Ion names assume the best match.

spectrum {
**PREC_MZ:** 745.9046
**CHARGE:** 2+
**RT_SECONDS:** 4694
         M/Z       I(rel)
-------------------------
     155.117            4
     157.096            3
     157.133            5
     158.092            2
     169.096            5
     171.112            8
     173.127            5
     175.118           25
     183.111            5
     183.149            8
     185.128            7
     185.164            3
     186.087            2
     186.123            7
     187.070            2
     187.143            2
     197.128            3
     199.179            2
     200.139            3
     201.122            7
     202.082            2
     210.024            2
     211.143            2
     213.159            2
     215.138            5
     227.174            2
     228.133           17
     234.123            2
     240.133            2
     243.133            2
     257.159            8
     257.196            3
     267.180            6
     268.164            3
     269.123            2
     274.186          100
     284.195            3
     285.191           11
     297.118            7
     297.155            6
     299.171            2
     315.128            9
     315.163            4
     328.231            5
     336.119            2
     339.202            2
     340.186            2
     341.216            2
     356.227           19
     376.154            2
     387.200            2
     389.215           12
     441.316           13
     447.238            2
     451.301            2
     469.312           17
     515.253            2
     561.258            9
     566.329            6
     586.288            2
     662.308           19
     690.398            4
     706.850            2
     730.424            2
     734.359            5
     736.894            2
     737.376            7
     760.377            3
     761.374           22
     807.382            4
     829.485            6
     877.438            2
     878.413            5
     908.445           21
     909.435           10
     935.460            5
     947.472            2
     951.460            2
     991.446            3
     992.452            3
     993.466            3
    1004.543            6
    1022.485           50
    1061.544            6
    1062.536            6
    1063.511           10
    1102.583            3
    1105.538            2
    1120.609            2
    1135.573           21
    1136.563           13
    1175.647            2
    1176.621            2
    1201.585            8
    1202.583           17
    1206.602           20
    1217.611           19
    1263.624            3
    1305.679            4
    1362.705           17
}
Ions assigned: 175.118: y1, 274.186: y2, 389.215: y3, 561.258: y5, 662.308: y6, 761.374: y7, 908.445: y8, 1022.485: y9, 1135.573: y10, 1206.602: y11, 1305.679: y12, 1362.705: y13, 186.123: b2, 285.191: b3, 356.227: b4, 469.312: b5, 730.424: b7, 829.485: b8, 1102.583: b11, 1217.611: b12, 158.092: y1-NH3, 257.159: y2-NH3, 169.096: b2-NH3, 267.180: b3-H2O, 268.164: b3-NH3, 339.202: b4-NH3, 451.301: b5-H2O, 566.329: b6-NH3, 257.196: a3, 328.231: a4, 441.316: a5, 736.894: parent-H2O++, 157.096: internal GV, 157.133: internal AI-CO, 171.112: internal VA, 173.127: internal VT-CO, 183.111: internal VT-H2O, 185.128: internal AI, 200.139: internal IN-CO, 201.122: internal VT, 228.133: internal IN, 284.195: internal VAI, 299.171: internal AIN, 341.216: internal GVAI
What it could be: {"KGVAINFVTGDDVR": 0.99}
Chemical formula: C65H107N19O21 | Intensity explained: 70% | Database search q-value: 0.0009 | Order not shown by the fragments: G10-D11

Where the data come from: Enzyme used for proteolysis: trypsin. The instrument used was Q Exactive.